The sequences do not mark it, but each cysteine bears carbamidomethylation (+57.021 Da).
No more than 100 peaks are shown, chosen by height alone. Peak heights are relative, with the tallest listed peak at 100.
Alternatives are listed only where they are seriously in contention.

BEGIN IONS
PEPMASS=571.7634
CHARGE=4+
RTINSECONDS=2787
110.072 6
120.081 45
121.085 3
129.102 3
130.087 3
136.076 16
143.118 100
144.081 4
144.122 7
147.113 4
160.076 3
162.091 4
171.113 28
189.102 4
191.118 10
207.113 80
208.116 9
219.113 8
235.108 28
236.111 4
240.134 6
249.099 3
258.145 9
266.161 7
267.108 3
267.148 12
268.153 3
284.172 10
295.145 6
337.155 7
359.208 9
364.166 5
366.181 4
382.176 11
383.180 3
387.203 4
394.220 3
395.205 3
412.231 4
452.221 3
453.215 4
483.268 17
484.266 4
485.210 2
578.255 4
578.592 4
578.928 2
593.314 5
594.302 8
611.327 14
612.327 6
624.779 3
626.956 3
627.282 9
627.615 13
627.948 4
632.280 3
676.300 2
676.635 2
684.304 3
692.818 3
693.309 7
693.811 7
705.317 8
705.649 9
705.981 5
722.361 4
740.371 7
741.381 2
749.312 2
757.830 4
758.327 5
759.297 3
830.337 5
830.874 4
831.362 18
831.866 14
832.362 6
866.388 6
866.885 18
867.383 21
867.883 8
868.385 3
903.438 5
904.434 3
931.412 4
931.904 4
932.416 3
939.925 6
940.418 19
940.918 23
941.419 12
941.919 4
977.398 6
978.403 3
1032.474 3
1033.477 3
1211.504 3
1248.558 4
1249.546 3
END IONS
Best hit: GLSFFAFEHSEEYQ(deam)QAQHK
Match confidence: 0.99
Mods: deamidation on Q14
Chemical formula: C104H142N26O33
Error: +0.5 ppm
Matched intensity: 88%
Cleavages seen: 16 of 18
Protein: Ribosome quality control complex subunit TCF25 (TCF25, Q9BQ70)
Location: 244-262
Observed mass: 2283.024 Da
Labelled peaks:
* 143.118 = a2
* 207.113 = internal SF-CO
* 120.081 = immonium F
* 171.113 = b2
* 235.108 = internal SF
* 940.918 = y15^2+i
* 867.383 = y14^2+i
* 940.418 = y15^2
* 866.885 = y14^2
* 831.362 = y13^2
* 483.268 = y4
* 136.076 = immonium Y
* 831.866 = y13^2+i
* 611.327 = y5
* 627.615 = y15^3+i
* 941.419 = y15^2+2i
* 267.148 = y2-NH3
* 382.176 = internal SFF
* 191.118 = internal FA-CO
* 284.172 = y2
* 208.116 = internal SF-CO+i
* 627.282 = y15^3
* 705.649 = y17^3+i
* 258.145 = b3
* 867.883 = y14^2+2i
* 594.302 = y5-NH3
* 219.113 = internal FA
* 705.317 = y17^3
* 266.161 = y2-H2O
* 693.811 = y11^2+i
* 693.309 = y11^2
* 740.371 = y6
* 144.122 = a2+i
* 110.072 = immonium H
* 295.145 = internal FF
* 612.327 = y5+i
* 240.134 = b3-H2O
* 832.362 = y13^2+2i
* 364.166 = internal SFF-H2O
* 903.438 = y7
* 758.327 = y12^2+i
* 705.981 = y17^3+2i
* 1248.558 = y10
* 627.948 = y15^3+2i
* 931.412 = y15-H2O^2
* 757.830 = y12^2
* 236.111 = internal SF+i
* 412.231 = y3
* 941.919 = y15^2+3i
* 387.203 = b4-H2O
* 147.113 = y1
* 453.215 = internal SFFA
* 366.181 = internal FFA
* 578.592 = y14^3+i
* 578.255 = y14^3
* 394.220 = y3-H2O
* 624.779 = y10^2
* 868.385 = y14^2+3i
* 395.205 = y3-NH3
* 904.434 = y7+i
* 129.102 = y1-H2O
* 121.085 = immonium F+i
* 1032.474 = y8
* 249.099 = internal EH-H2O
* 684.304 = y11-H2O^2
* 452.221 = y7^2
* 267.108 = internal EH
* 268.153 = y2-NH3+i
* 383.180 = internal SFF+i
* 1033.477 = y8+i
* 130.087 = y1-NH3
* 749.312 = y12-NH3^2
* 741.381 = y6+i
* 676.635 = y16^3+i
* 578.928 = y14^3+2i
* 676.300 = y16^3

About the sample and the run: Sample from Homo sapiens. The peptides result from digestion with trypsin. The method of fragmentation was HCD.